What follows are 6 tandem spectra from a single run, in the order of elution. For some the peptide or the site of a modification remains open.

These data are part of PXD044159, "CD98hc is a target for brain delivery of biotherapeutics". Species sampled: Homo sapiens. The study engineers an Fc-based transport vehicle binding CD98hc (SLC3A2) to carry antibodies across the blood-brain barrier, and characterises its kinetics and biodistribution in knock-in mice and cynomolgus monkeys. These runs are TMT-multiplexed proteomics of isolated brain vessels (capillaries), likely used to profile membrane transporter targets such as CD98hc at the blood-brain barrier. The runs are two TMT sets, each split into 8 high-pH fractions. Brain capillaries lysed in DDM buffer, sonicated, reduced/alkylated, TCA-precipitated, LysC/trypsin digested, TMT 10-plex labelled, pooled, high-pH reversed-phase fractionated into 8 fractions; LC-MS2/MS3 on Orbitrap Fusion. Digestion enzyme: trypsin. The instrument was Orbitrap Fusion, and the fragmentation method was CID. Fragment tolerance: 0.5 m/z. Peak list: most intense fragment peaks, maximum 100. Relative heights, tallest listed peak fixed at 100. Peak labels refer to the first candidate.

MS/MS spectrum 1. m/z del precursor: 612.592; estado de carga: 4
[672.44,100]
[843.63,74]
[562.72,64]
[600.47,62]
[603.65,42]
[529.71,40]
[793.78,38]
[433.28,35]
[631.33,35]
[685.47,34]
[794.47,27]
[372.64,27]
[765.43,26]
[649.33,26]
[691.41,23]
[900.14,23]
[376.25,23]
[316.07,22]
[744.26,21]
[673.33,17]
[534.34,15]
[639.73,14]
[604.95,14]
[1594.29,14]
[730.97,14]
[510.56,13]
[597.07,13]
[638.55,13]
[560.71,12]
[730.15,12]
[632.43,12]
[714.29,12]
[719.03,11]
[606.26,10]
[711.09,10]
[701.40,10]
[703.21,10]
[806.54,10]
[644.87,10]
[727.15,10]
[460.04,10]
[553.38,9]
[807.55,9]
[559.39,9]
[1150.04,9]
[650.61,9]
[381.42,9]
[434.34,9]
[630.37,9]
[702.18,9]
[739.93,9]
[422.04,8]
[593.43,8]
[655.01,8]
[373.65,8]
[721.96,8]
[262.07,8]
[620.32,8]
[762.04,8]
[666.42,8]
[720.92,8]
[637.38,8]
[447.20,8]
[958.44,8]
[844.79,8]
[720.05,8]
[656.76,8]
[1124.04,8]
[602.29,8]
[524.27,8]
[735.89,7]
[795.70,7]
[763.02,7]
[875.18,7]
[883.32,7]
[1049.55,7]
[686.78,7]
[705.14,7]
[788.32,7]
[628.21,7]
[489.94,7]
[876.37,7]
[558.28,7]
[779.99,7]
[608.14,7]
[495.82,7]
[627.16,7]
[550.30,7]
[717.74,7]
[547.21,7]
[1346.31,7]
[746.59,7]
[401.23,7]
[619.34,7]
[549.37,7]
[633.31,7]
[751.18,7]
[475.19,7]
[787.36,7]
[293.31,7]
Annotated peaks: [(376.25, "y1 +K[+229.1629]"), (433.28, "y2 +G"), (534.34, "y3 +T"), (649.33, "y4 +D"), (460.04, "y7++ +GVL"), (560.71, "b10++"), (644.87, "b12++ +PA"), (701.40, "b13++ +I"), (793.78, "b15++ +QG"), (529.71, "b15+++"), (843.63, "b16++ +V"), (562.72, "b16+++"), (900.14, "b17++ +L"), (672.44, "b19+++ +DT"), (691.41, "b20+++ +G"), (631.33, "y4-H2O"), (600.47, "b17+++ or b11-H2O++"), (765.43, "b14++ or b7-H2O"), (434.34, "y2 13C"), (632.43, "y4-H2O 13C")]
Likeliest peptide: RLEAELAAHEPAIQGVLDTGK[+229.1629] (confidence 0.99)
Theoretical neutral mass: 2446.3383 Da
Species: Homo sapiens

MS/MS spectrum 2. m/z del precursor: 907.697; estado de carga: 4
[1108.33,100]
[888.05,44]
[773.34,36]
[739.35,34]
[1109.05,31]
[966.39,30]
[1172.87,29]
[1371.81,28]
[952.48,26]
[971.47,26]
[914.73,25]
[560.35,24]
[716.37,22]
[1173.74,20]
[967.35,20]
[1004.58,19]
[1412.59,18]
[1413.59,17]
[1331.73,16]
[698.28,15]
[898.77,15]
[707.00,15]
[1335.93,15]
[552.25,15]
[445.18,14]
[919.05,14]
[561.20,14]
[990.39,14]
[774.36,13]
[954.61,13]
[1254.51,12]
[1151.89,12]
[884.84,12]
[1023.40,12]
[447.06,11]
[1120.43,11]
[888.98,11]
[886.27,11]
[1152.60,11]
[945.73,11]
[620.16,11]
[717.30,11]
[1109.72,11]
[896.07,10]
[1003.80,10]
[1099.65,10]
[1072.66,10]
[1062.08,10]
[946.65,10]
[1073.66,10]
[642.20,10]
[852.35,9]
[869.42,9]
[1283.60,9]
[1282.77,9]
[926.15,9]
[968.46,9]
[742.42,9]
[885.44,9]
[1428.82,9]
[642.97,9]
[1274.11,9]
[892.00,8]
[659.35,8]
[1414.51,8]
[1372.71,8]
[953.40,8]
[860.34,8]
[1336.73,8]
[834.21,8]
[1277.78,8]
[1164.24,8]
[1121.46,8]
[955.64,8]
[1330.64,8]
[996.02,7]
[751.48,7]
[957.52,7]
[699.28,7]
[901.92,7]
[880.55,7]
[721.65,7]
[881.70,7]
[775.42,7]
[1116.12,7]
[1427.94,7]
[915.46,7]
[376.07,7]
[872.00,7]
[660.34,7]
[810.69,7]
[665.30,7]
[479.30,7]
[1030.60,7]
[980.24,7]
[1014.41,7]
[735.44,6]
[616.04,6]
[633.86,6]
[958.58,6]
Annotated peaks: [(445.18, "y4"), (560.35, "y5 +D"), (659.35, "y6 +V"), (716.37, "y7 +G"), (773.34, "y8 +G"), (957.52, "y10 +AI"), (479.30, "y10++"), (665.30, "y14++"), (742.42, "y16++ +PG"), (860.34, "y18++ +VH"), (896.07, "y19++ +A"), (945.73, "y20++ +V"), (1108.33, "y23++ +PEV"), (739.35, "y23+++"), (1172.87, "y24++ +E"), (1282.77, "y26++ +GY"), (888.05, "y27+++ +P"), (852.35, "b5"), (966.39, "b6 +N"), (1120.43, "b8 +PG"), (1283.60, "b9 +Y"), (1412.59, "b10 +E"), (1072.66, "b17++"), (1335.93, "b23++"), (1427.94, "b25++ +AI"), (698.28, "y7-H2O"), (707.00, "y22+++ or b10++"), (869.42, "y9-NH3 or b13++"), (717.30, "y7 13C"), (774.36, "y8 13C"), (967.35, "b6 13C"), (1121.46, "b8 13C"), (1413.59, "b10 13C")]
Likeliest peptide: [+229.1629]-C[+57.0215]FSIDNPGYEPEVVAVHPGGDTVAIGGVDGNVR selected as M+1 (confidence 0.70); alternatively [+229.1629]-C[+57.0215]FSIDN[+0.9840]PGYEPEVVAVHPGGDTVAIGGVDGNVR (confidence 0.05)
Either deamidation, or the instrument picked a heavier isotope.

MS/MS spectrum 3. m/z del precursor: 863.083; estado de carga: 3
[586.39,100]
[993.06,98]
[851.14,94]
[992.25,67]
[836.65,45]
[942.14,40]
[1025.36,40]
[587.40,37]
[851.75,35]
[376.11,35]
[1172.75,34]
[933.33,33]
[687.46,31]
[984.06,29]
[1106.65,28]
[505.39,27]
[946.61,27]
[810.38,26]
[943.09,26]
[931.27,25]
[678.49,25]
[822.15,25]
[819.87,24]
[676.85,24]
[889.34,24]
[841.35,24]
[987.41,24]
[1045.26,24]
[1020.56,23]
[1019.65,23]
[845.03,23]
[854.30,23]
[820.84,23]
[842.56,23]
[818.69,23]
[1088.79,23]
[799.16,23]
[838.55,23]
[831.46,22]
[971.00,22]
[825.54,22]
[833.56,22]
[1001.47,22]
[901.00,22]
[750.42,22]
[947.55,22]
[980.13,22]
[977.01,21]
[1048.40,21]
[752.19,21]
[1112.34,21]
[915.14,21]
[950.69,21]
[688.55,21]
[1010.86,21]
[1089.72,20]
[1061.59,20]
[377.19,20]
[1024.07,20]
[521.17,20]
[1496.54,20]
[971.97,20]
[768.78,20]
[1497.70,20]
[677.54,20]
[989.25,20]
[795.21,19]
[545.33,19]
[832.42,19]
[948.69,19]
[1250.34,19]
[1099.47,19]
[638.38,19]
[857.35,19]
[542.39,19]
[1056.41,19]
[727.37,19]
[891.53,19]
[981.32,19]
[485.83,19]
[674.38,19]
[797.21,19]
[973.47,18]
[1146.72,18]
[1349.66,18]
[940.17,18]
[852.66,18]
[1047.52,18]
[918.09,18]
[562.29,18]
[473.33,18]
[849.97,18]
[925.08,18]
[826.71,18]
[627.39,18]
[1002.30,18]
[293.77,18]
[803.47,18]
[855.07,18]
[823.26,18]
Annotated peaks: [(376.11, "y1 +K[+229.1629]"), (586.39, "y3 +PI"), (293.77, "y3++"), (687.46, "y4 +T"), (889.34, "y6 +TT"), (819.87, "y13++"), (1048.40, "b9"), (1250.34, "b11 +SD"), (1496.54, "b13 +VF"), (849.97, "b15++ +SD"), (950.69, "b17++ +TT"), (1001.47, "b18++ +T"), (1106.65, "b20++ +PI"), (987.41, "y7-NH3"), (931.27, "b8-H2O"), (942.14, "b17-H2O++"), (992.25, "b18-H2O++"), (587.40, "y3 13C"), (1497.70, "b13 13C")]
Likeliest peptide: MQEAMTQEVSDVFSDTTTPIK[+229.1629] (confidence 0.75)

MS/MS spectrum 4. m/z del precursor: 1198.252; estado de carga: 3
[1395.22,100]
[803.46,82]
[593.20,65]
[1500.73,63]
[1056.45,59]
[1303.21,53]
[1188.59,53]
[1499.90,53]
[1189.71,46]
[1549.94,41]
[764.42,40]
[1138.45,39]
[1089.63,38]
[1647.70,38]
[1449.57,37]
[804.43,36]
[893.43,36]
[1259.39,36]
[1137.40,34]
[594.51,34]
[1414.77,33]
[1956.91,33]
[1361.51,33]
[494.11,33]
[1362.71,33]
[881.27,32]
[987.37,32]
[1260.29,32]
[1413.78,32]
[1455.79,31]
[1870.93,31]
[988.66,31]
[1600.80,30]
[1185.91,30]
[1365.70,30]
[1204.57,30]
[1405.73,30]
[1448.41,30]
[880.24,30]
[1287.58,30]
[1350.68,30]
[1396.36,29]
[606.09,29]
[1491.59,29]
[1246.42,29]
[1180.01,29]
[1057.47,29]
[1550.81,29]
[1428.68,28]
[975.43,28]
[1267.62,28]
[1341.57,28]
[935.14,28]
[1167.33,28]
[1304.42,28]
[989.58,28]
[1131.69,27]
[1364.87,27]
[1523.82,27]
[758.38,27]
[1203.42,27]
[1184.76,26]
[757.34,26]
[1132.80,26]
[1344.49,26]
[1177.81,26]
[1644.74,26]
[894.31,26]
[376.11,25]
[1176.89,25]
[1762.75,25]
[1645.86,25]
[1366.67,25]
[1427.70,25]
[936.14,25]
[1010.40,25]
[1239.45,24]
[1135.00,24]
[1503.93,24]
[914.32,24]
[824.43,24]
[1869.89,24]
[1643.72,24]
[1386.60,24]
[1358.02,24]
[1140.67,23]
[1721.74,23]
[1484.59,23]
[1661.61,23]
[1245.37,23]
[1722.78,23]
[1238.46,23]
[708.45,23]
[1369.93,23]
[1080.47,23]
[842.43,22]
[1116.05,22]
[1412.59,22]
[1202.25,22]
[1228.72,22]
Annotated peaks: [(376.11, "y1 +K[+229.1629]"), (606.09, "y3 +DD"), (764.42, "y5 +GT"), (893.43, "y6 +E"), (1056.45, "y7 +Y"), (1203.42, "y8 +F"), (1361.51, "y10 +GT"), (1448.41, "y11 +S"), (1721.74, "y14 +SGE"), (975.43, "y16++ +N[+0.9840]L"), (1303.21, "y22++"), (1395.22, "y24++ +PS"), (1499.90, "y26++ +PL"), (1549.94, "y27++ +V"), (494.11, "b2 +[+229.1629]-YT"), (593.20, "b3 +V"), (803.46, "b5 +PL"), (987.37, "b7 +PS"), (1870.93, "b15"), (1116.05, "b19++"), (1414.77, "b24++"), (1287.58, "y9-NH3"), (1344.49, "y10-NH3"), (1405.73, "b24-H2O++"), (804.43, "b5 13C"), (894.31, "y6 13C"), (1057.47, "y7 13C"), (1722.78, "y14 13C")]
Likeliest peptide: [+229.1629]-YTVPLPSPVQDSEN[+0.9840]LSGESGTFYEGTDDK[+229.1629] selected as M+1 (confidence 0.40); alternatively [+229.1629]-YTVPLPSPVQ[+0.9840]DSENLSGESGTFYEGTDDK[+229.1629] selected as M+1 (confidence 0.30); alternatively [+229.1629]-YTVPLPSPVQDSENLSGESGTFYEGTDDK[+229.1629] selected as M+2 (confidence 0.20)
Either deamidation, or the instrument picked a heavier isotope.
Species: Homo sapiens

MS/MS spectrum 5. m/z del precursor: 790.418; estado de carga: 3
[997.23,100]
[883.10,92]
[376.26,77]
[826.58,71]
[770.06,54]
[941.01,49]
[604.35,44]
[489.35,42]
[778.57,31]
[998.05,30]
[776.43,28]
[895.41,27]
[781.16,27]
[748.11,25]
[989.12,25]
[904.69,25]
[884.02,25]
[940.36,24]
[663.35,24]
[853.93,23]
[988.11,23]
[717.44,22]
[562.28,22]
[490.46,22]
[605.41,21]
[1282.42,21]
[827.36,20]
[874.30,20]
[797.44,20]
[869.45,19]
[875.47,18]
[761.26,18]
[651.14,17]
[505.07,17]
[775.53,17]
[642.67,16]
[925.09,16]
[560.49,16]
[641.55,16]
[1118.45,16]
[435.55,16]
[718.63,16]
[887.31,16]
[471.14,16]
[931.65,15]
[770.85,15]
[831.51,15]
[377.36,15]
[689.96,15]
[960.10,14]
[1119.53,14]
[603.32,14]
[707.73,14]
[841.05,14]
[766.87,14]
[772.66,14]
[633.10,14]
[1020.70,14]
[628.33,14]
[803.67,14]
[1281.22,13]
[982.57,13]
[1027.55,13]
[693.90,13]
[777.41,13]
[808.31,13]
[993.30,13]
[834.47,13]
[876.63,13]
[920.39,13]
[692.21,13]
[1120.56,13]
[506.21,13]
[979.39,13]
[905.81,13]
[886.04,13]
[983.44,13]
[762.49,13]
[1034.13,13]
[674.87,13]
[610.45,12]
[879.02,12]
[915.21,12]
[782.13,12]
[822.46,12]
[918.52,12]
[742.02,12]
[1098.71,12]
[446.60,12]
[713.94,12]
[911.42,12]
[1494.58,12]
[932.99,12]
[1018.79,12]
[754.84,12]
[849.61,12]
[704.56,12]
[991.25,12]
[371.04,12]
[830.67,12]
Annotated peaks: [(376.26, "y1 +K[+229.1629]"), (489.35, "y2 +I"), (604.35, "y3 +D"), (717.44, "y4 +L"), (830.67, "y5 +L"), (748.11, "y10++"), (761.26, "b4"), (1118.45, "b7 +LDE"), (641.55, "b8++ +Y"), (770.06, "b10++ +QE"), (826.58, "b11++ +L"), (883.10, "b12++ +L"), (940.36, "b13++ +D"), (997.23, "b14++ +I"), (377.36, "y1 13C"), (605.41, "y3 13C")]
Likeliest peptide: [+229.1629]-M[+15.9949]QQQLDEYQELLDIK[+229.1629] selected as M+1 (confidence 0.65); alternatively [+229.1629]-M[+15.9949]QQQ[+0.9840]LDEYQELLDIK[+229.1629] (confidence 0.10)
Either deamidation, or the instrument picked a heavier isotope.

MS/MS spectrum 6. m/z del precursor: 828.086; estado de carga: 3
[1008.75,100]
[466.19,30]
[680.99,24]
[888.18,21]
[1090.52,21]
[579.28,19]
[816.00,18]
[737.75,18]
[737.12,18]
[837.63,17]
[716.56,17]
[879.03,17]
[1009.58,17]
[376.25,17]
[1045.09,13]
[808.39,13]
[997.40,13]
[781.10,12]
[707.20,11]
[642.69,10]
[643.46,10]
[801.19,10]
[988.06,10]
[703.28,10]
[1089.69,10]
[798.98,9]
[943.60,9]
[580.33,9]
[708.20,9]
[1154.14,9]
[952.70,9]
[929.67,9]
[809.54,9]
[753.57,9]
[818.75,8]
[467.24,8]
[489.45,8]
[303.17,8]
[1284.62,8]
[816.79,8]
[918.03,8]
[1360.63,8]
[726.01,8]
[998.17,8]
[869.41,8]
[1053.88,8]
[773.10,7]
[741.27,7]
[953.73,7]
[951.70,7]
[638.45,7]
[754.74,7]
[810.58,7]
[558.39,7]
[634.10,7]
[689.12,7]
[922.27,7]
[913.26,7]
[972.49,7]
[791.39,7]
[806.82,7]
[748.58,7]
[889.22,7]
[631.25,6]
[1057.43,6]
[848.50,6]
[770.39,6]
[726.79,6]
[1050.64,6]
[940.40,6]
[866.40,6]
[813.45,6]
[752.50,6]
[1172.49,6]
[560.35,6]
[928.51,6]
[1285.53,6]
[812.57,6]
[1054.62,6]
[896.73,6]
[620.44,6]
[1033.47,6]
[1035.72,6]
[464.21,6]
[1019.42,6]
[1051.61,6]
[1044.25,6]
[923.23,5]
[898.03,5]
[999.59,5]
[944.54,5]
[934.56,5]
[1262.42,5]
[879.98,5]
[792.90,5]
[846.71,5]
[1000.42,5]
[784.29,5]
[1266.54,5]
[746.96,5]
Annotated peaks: [(303.17, "y2 +QR"), (466.19, "y3 +Y"), (579.28, "y4 +I"), (707.20, "y5 +Q"), (808.39, "y6 +T"), (1050.64, "y8 +EL"), (928.51, "b6"), (1057.43, "b7 +E"), (1284.62, "b9 +NL"), (642.69, "b9++"), (716.56, "b10++ +M[+15.9949]"), (781.10, "b11++ +E"), (837.63, "b12++ +L"), (888.18, "b13++ +T"), (1008.75, "b15++ +QI"), (1090.52, "b16++ +Y"), (1154.14, "b17++ +Q"), (879.03, "b13-H2O++"), (467.24, "y3 13C"), (580.33, "y4 13C"), (1285.53, "b9 13C")]
Likeliest peptide: [+229.1629]-QAQELEENLM[+15.9949]ELTQIYQR selected as M+1 (confidence 0.70); alternatively [+229.1629]-QAQELEEN[+0.9840]LM[+15.9949]ELTQIYQR (confidence 0.10); alternatively [+229.1629]-Q[+0.9840]AQELEENLM[+15.9949]ELTQIYQR (confidence 0.05)
Either deamidation, or the instrument picked a heavier isotope.
Species: Homo sapiens